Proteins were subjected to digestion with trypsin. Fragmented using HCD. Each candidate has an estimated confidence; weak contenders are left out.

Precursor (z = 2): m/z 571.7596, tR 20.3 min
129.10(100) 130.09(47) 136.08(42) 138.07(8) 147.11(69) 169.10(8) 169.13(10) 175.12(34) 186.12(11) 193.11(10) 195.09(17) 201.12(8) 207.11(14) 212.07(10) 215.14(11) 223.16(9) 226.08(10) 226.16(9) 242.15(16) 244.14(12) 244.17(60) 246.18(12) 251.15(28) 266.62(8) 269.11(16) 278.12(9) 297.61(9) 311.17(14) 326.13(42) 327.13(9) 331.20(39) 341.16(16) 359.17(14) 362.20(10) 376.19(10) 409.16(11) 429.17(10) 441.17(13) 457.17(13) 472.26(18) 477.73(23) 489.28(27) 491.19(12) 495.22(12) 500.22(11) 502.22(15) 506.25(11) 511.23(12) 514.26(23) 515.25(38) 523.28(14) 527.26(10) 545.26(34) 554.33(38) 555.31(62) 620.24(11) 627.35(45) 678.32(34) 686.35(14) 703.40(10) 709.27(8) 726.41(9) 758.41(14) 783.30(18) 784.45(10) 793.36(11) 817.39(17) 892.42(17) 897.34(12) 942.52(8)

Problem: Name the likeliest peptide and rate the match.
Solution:
1) MGHMYYNVK 99%

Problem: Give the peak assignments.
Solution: 129.10 (y_1-H2O), 130.09 (y_1-NH3), 136.08 (imm(Y)), 147.11 (y_1), 246.18 (y_2), 326.13 (b_3), 429.17 (a_4), 441.17 (int YYN), 457.17 (b_4), 477.73 (y_7++), 506.25 (y_4-NH3), 523.28 (y_4), 620.24 (b_5), 686.35 (y_5), 783.30 (b_6), 817.39 (y_6), 897.34 (b_7)

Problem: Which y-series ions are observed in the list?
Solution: y1, y2, y4, y5, y6 and y7.

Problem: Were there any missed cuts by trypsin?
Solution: No, none.

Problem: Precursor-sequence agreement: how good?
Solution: Calculated m/z 571.7597 implies an error of -0.2 ppm.

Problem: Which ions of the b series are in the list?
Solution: b3, b4, b5, b6 and b7.